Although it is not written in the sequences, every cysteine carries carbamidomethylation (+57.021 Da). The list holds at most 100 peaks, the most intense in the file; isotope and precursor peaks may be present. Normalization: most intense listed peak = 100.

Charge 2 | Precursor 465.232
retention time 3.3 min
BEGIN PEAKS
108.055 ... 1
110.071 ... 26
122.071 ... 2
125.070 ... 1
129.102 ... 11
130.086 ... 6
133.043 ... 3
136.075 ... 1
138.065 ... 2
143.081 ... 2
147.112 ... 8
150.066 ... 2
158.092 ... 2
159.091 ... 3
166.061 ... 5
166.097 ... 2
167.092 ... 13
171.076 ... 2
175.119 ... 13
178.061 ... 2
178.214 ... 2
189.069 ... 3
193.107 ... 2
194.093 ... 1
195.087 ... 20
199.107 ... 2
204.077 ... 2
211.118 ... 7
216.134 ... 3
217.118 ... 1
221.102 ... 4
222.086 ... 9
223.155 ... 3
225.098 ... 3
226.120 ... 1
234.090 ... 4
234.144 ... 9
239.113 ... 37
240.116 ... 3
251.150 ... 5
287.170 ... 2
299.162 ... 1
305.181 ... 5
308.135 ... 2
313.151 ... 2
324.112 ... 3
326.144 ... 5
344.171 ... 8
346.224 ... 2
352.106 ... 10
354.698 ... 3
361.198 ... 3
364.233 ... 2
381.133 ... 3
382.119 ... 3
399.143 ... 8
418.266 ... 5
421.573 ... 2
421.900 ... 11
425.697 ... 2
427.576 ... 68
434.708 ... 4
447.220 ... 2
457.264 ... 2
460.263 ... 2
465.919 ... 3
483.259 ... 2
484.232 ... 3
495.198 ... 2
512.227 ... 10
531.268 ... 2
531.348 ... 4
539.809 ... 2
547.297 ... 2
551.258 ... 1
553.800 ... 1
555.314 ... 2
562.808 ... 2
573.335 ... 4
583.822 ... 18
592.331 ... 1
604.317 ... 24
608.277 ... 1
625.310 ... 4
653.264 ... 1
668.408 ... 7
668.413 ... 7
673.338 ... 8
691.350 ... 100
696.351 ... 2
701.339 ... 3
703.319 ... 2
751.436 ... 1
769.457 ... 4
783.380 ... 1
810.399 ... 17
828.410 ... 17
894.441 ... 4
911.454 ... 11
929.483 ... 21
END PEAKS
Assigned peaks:
691.350,y6
239.113,b2
110.071,immonium H
604.317,y5
810.399,y7-H2O
828.410,y7
175.119,y1
673.338,y6-H2O
344.171,y2-NH3
211.118,a2
326.144,b3
221.102,b2-H2O
159.091,immonium W
225.098,internal-HS
361.198,y2
240.116,b2 13C
460.263,y3
308.135,b3-H2O
158.092,y1-NH3
547.297,y4
551.258,b6-H2O
Possible peptides:
#1 THSGSVWR	0.99
Molecular formula: C40H60N14O12
Calculated monoisotopic mass: 928.4515 Da
Intensity explained: 42%
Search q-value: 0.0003
Observed mass: 928.449 Da
Another precursor seems to contribute: CTHLIASK [z=2] - y1 147.112, y2 234.144, y3 305.181, b3 399.143, y4 418.266, b4 512.227, y5 531.348, b5 625.310, y6 668.408, b6 696.351, y7 769.457, b7 783.380

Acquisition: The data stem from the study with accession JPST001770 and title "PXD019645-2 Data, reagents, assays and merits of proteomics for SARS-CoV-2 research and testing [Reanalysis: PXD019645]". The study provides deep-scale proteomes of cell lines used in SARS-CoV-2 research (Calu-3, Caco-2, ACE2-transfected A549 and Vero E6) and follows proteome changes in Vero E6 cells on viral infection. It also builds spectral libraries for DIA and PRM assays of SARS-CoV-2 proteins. Enzymatic digestion was performed using trypsin. Acquisition instrument: Orbitrap Fusion Lumos.